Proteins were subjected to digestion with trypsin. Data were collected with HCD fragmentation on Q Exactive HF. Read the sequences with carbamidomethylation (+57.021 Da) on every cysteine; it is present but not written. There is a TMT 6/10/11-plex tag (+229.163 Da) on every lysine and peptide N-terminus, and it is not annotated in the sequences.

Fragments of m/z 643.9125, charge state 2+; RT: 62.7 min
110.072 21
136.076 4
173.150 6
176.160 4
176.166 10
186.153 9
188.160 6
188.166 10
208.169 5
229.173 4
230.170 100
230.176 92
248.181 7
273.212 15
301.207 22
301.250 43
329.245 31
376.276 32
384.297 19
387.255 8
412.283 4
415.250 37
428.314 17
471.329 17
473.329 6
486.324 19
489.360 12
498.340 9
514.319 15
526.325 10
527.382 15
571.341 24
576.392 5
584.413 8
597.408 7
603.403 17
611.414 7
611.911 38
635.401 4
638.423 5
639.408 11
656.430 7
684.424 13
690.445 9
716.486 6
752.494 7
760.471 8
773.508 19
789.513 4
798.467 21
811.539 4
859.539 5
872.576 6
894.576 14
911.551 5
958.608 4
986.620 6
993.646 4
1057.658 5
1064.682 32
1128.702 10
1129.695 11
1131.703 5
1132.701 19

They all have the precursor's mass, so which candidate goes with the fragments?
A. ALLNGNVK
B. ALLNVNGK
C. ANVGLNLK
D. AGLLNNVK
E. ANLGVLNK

C = ANVGLNLK.

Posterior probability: 99%
Identified fragments:
230.170 → tag ion
273.212 → a1
301.207 → b1
376.276 → y1
387.255 → y5^2+
415.250 → b2
486.324 → a3
489.360 → y2
514.319 → b3
571.341 → b4
603.403 → y3
635.401 → parent-NH3^2+
656.430 → a5
684.424 → b5
716.486 → y4
773.508 → y5
798.467 → b6
872.576 → y6
911.551 → b7
986.620 → y7